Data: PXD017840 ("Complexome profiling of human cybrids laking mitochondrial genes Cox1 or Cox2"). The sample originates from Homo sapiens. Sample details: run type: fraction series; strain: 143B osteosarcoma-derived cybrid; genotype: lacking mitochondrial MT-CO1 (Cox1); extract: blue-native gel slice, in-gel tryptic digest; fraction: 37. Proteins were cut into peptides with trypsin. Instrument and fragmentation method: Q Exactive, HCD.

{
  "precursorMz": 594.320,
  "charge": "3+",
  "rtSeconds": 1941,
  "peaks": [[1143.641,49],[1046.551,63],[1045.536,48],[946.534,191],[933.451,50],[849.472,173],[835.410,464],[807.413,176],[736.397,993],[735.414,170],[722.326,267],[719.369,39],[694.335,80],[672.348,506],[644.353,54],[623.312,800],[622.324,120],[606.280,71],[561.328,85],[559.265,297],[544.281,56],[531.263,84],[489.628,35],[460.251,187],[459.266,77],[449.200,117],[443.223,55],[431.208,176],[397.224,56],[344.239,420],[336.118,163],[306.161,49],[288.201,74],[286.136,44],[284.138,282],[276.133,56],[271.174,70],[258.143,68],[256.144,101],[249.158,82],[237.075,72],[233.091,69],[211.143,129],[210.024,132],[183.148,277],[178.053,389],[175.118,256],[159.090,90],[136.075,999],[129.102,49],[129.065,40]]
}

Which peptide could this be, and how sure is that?
IPWFQYPIIYD[+57.0215]IR
Estimated confidence: 90%

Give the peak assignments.
136.08 = imm. Y, 736.40 = y5, 623.31 = y4, 672.35 = b5, 835.41 = b6, 559.27 = internal PWFQ, 284.14 = internal PW, 183.15 = a2, 722.33 = internal PWFQY, 175.12 = y1, 946.53 = y7, 460.25 = y3, 431.21 = internal PWF, 807.41 = a6, 849.47 = y6, 336.12 = internal YD[+57.0215], 211.14 = b2, 449.20 = internal IYD[+57.0215], 256.14 = internal PW-CO, 159.09 = imm. W, 288.20 = y2, 606.28 = y4-NH3, 271.17 = y2-NH3, 258.14 = internal D[+57.0215]I-CO, 276.13 = internal FQ, 397.22 = b3, 443.22 = y3-NH3, 644.35 = a5, 1045.54 = b8, 286.14 = internal D[+57.0215]I, 719.37 = y5-NH3

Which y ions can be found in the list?
y1, y2, y3, y4, y5, y6 and y7.

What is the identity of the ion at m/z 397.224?
m/z 397.224 is due to b3, that is, the first 3 residues (IPW), charge 1+.

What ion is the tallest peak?
Peak m/z 136.075 -> imm. Y: the immonium ion of tyrosine.

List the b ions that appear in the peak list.
b2, b3, b5, b6 and b8.